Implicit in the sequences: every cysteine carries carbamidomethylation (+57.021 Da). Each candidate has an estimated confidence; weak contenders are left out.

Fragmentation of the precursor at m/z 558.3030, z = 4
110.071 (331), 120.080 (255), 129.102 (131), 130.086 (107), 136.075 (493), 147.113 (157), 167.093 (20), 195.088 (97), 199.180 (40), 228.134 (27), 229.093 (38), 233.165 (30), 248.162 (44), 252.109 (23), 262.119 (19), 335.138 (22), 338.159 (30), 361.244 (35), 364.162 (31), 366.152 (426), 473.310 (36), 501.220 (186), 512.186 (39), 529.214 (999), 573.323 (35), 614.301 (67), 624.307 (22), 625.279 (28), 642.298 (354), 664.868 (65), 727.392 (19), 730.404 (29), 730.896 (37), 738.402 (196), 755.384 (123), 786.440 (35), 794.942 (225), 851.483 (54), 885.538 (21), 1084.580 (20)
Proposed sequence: HGGNYLLFNLSERRPDITK (99%)
Precursor mass error: +7.8 ppm; Cleavages seen: 11 of 18; From protein: Tensin-1 (TNS1, Q9HBL0); Position in protein: 176-194; Neutral mass: 2229.183 Da; Residues the ladder does not order: H1-G2, N9-R14, P15-D16
Labelled peaks: 529.214 is b5 | 136.075 is imm. Y | 366.152 is b4 | 642.298 is b6 | 110.071 is imm. H | 120.080 is imm. F | 794.942 is y13++ | 738.402 is y12++ | 501.220 is a5 | 147.113 is y1 | 129.102 is y1-H2O | 755.384 is b7 | 130.086 is y1-NH3 | 195.088 is b2 | 614.301 is a6 | 664.868 is y11++ | 851.483 is y14++ | 248.162 is y2 | 512.186 is b5-NH3 | 229.093 is int(GGN) | 361.244 is y3 | 573.323 is y5 | 338.159 is a4 | 228.134 is int(NL) | 252.109 is b3 | 1084.580 is y9-NH3 | 167.093 is a2 | 262.119 is int(FN) | 727.392 is a7

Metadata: Biological source: Homo sapiens. The proteins were cleaved with trypsin. Note that fragmentation was by HCD.